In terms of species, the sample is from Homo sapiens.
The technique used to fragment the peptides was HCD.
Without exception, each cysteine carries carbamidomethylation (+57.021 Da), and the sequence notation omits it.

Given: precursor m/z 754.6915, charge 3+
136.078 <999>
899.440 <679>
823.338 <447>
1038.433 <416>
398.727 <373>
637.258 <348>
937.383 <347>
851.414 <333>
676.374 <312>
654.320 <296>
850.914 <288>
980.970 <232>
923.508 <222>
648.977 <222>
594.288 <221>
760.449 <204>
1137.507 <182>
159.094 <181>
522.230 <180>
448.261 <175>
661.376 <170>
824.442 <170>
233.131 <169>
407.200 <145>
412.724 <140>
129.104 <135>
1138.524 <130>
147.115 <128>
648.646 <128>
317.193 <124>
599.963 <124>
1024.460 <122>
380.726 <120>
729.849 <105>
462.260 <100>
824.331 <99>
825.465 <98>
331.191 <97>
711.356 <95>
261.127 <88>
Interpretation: [Acetyl]-LKYPMEHGIITNWDDMEK, 90%
Molecular formula: C101H152N24O31S2; Precursor mass error: +1.3 ppm; Intensity explained: 38%
Ion assignments:
ion	m/z
y1-H2O	129.104
Imm-Y	136.078
y1	147.115
Imm-W	159.094
y3	407.200
y4	522.230
y5	637.258
y12 2+	729.849
y6	823.338
y7	937.383
y8	1038.433